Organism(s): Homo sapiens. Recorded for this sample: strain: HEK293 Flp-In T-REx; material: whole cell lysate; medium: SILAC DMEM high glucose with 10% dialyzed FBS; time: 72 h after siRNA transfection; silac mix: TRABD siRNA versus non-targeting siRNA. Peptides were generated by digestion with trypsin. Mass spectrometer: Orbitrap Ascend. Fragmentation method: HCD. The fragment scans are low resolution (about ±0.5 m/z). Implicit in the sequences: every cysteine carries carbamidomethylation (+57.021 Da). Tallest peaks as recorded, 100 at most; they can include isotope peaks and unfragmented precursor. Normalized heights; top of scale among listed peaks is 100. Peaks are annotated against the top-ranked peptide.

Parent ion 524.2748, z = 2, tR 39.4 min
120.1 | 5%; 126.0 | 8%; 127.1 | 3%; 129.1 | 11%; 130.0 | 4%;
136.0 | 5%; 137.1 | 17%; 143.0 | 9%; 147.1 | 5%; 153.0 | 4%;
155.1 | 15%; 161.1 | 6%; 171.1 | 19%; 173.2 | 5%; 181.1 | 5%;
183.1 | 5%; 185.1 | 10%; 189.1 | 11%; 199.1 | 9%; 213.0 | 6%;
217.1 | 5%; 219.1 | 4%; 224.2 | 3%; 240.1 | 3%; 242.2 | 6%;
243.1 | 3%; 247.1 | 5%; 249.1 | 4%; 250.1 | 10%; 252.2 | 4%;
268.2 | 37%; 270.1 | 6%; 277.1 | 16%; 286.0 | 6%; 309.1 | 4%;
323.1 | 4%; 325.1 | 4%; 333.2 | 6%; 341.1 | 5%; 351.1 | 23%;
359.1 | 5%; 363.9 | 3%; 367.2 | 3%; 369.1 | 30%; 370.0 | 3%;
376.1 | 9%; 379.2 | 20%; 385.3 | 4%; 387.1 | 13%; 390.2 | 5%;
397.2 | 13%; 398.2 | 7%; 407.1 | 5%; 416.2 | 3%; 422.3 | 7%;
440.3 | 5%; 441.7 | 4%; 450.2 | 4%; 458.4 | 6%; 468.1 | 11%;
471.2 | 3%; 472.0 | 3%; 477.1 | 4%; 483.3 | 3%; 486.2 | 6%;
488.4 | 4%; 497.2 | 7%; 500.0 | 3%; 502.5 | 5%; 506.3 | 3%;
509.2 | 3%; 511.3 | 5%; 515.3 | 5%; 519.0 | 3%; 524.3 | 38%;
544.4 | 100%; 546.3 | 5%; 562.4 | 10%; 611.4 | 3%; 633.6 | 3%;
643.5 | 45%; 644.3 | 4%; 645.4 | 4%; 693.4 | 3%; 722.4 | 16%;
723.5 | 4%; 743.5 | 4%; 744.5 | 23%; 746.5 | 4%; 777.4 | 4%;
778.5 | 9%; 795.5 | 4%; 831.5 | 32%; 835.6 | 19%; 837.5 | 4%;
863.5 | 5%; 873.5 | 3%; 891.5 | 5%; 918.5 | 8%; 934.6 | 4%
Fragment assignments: y1+ +K[+8.0142] at 155.1, y2+ +L at 268.2, y3+ +E at 397.2, y4+ +F at 544.4, y5+ +V at 643.5, y6+ +T at 744.5, y7+ +S at 831.5, y8+ +S at 918.5, b2+ +ES at 217.1, y1-H2O+ at 137.1, y3-H2O+ at 379.2, b2-H2O+ at 199.1, b4-H2O+ at 387.1, a2+ at 189.1, immonium F at 120.1, y5+ M+1 at 644.3
Proposed sequence: ESSTVFELK[+8.0142] (confidence 99%)
PTMs: a heavy SILAC label on K9
Molecular formula: C40[13C]6H74N8[15N]2O17
Monoisotopic mass: 1046.5375 Da
Share of listed intensity explained: 40%
Cleavages seen: 8 of 8
Protein match: Elongin-B (ELOB, Q15370)
Observed mass: 1046.535 Da
Order not fixed by the main ion series: none